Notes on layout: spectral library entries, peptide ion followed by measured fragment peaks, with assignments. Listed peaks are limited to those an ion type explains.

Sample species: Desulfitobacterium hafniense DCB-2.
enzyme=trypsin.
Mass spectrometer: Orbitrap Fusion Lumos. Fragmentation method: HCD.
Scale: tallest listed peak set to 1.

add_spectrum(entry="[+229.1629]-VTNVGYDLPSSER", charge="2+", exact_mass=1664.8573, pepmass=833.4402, peakList=[(112.087, 0.054, "imm R-NH3"), (136.076, 0.177, "imm Y"), (158.093, 0.074, "y1-NH3"), (175.120, 0.429, "y1"), (230.171, 1.000, "intact tag"), (301.244, 0.160, "a1"), (315.168, 0.075, "int TNV"), (329.240, 0.191, "b1"), (430.289, 0.116, "b2"), (544.332, 0.322, "b3"), (558.255, 0.160, "y5-NH3"), (575.280, 0.182, "y5"), (615.404, 0.089, "a4"), (643.402, 0.109, "b4"), (688.365, 0.746, "y6"), (700.425, 0.127, "b5"), (978.513, 0.524, "b7"), (1023.480, 0.191, "y9"), (1091.598, 0.084, "b8"), (1337.639, 0.279, "y12")])
Confidence: confident

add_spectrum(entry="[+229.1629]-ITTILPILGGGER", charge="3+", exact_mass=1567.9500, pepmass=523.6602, peakList=[(158.093, 0.057, "y1-NH3"), (172.072, 0.018, "int GGG"), (175.120, 0.185, "y1"), (183.150, 0.548, "int LP-CO"), (187.072, 0.038, "int GE"), (211.145, 0.254, "int LP"), (230.171, 0.083, "intact tag"), (244.094, 0.015, "int GGE"), (287.136, 0.022, "y2-NH3"), (301.116, 0.049, "int GGGE"), (315.261, 0.061, "a1"), (324.230, 0.041, "int ILP"), (343.256, 0.135, "b1"), (344.158, 0.036, "y3-NH3"), (361.185, 0.035, "y3"), (399.729, 0.039, "y8++"), (401.179, 0.042, "y4-NH3"), (418.206, 0.119, "y4"), (426.293, 0.028, "b2-H2O"), (444.304, 0.166, "b2"), (458.201, 0.109, "y5-NH3"), (475.228, 0.754, "y5"), (517.357, 0.074, "a3"), (527.341, 0.291, "b3-H2O"), (545.352, 0.904, "b3"), (570.301, 0.017, "y6-H2O"), (571.285, 0.068, "y6-NH3"), (588.312, 0.847, "y6"), (630.441, 0.214, "a4"), (640.426, 0.209, "b4-H2O"), (658.436, 1.000, "b4"), (701.396, 0.248, "y7"), (743.525, 0.042, "a5"), (771.520, 0.644, "b5"), (780.439, 0.020, "y8-H2O"), (781.424, 0.049, "y8-NH3"), (798.449, 0.836, "y8"), (868.574, 0.021, "b6"), (911.532, 0.018, "y9"), (981.657, 0.036, "b7")])
Confidence: confident

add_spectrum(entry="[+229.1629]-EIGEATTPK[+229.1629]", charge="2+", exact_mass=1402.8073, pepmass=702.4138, peakList=[(187.072, 0.020, "int GE"), (230.171, 1.000, "intact tag"), (258.109, 0.019, "int GEA"), (300.157, 0.018, "int IGE"), (331.219, 0.218, "a1"), (359.214, 0.491, "b1"), (376.277, 0.140, "y1"), (444.304, 0.100, "a2"), (472.299, 0.149, "b2"), (473.330, 0.709, "y2"), (529.320, 0.103, "b3"), (556.367, 0.026, "y3-H2O"), (574.378, 0.122, "y3"), (630.369, 0.090, "a4"), (658.363, 0.276, "b4"), (675.426, 0.081, "y4"), (693.408, 0.070, "parent-H2O++"), (729.399, 0.175, "b5"), (746.463, 0.123, "y5"), (802.454, 0.049, "a6"), (812.436, 0.059, "b6-H2O"), (830.447, 0.155, "b6"), (875.506, 0.032, "y6"), (903.499, 0.053, "a7"), (913.485, 0.086, "b7-H2O"), (931.495, 0.174, "b7"), (932.526, 0.167, "y7"), (1045.610, 0.098, "y8")])
Confidence: confident